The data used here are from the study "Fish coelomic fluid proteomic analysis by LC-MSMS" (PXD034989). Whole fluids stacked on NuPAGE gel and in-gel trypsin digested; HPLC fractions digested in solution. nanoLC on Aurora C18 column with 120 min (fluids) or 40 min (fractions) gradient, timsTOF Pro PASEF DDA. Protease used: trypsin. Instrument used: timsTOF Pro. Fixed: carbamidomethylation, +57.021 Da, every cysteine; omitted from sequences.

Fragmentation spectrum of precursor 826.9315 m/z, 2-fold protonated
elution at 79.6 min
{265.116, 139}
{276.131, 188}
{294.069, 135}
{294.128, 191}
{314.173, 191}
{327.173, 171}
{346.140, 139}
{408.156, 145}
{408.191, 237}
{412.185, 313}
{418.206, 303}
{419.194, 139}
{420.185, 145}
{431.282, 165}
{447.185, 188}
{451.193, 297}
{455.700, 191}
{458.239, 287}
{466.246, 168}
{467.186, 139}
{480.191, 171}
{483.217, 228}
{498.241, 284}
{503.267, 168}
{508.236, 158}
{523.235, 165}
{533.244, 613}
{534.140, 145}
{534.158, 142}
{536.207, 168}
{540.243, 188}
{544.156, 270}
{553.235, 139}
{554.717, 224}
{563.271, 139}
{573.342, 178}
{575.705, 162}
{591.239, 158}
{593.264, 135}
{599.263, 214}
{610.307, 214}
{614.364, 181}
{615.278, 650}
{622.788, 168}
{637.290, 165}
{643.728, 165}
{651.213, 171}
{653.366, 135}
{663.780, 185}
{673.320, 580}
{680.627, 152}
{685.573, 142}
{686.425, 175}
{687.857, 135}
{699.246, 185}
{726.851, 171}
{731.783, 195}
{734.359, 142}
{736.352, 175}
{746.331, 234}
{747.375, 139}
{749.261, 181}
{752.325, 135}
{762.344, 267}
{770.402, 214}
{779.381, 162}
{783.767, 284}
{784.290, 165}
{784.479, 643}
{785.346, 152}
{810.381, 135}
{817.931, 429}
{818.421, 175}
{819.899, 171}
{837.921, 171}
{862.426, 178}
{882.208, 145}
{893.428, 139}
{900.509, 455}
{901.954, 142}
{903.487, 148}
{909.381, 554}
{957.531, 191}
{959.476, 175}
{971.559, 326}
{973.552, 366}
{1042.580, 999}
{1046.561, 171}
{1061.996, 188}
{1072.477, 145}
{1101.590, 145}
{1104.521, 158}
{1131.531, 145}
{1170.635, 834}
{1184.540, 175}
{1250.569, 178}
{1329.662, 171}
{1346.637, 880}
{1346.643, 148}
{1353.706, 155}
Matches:
1) TYFAGAAADVLEIGVR [99%]
Mods: none; Monoisotopic mass: 1651.8570 Da; Error: -5.2 ppm; Matched intensity: 20%; Bond coverage: 9 of 15; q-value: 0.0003; Measured neutral mass: 1651.848 Da; Order not fixed by the main ion series: T1-Y2, D9-V10, E12-R16
Assigned peaks:
m/z 573.342: y5
m/z 686.425: y6
m/z 900.509: y8
m/z 971.559: y9
m/z 1042.580: y10
m/z 1170.635: y12
m/z 265.116: b2
m/z 412.185: b3
m/z 483.217: b4
m/z 540.243: b5
m/z 593.264: b6-H2O
m/z 817.931: parent-H2O²⁺
m/z 818.421: parent-NH3²⁺